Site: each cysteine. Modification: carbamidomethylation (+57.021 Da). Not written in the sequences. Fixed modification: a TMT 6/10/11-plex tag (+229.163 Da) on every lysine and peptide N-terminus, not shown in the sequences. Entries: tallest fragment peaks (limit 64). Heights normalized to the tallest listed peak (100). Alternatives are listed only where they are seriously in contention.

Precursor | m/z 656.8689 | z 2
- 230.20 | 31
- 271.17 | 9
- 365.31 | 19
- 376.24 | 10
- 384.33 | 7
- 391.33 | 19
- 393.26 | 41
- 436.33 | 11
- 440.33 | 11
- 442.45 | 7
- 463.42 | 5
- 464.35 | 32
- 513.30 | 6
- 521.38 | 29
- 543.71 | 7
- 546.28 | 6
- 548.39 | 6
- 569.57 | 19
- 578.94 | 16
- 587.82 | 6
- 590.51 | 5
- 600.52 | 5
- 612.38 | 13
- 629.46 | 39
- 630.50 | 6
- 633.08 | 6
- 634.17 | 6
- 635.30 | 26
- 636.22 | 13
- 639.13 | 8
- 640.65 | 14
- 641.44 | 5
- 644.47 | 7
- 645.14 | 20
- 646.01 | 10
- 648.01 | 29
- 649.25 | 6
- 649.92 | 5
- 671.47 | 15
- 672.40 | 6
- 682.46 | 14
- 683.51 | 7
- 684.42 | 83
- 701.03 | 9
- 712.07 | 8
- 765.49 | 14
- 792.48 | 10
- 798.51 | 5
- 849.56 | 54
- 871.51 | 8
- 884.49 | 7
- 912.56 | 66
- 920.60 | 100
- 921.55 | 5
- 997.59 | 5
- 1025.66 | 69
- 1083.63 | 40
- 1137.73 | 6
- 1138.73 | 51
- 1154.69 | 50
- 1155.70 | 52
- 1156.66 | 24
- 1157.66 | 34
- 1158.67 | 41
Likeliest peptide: YAGYPMLIR
Reliability: 0.99
Molecular formula: C59[13C]4H98N13[15N]O14S
Monoisotopic mass: 1311.7212 Da
Error: +1.5 ppm
Bonds covered: 7 of 8
Source protein: DnaJ homolog subfamily C member 13 (DNAJC13, O75165)
Protein positions: 1392-1400
Protein's organism: Homo sapiens
Fragment assignments: y5 at 629.46; y6 at 792.48; y7 at 849.56; y8 at 920.60; b1 at 393.26; b2 at 464.35; b3 at 521.38; b4 at 684.42; b6 at 912.56; b7 at 1025.66; b8 at 1138.73; y2-NH3 at 271.17; y3-NH3 at 384.33; y5-NH3 at 612.38; a1 at 365.31; a2 at 436.33; a6 at 884.49; a7 at 997.59; prec-H2O(2+) at 648.01; y5 iso1 at 630.50; y8 iso1 at 921.55

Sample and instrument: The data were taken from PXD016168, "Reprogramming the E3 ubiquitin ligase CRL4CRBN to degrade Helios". The specimen is from Homo sapiens. Sample conditions: run type: fraction series; strain: Jurkat; material: cells; health: T-cell acute lymphoblastic leukemia cell line; time: 4 hours; tmt channels: vehicle (DMSO) x3, ALV1 1 µM, ALV2 1 µM; fraction: 17. Proteolysis was carried out with trypsin. Instrument and fragmentation method: Orbitrap Fusion Lumos, CID. Expect fragment mass errors of up to 0.5 m/z.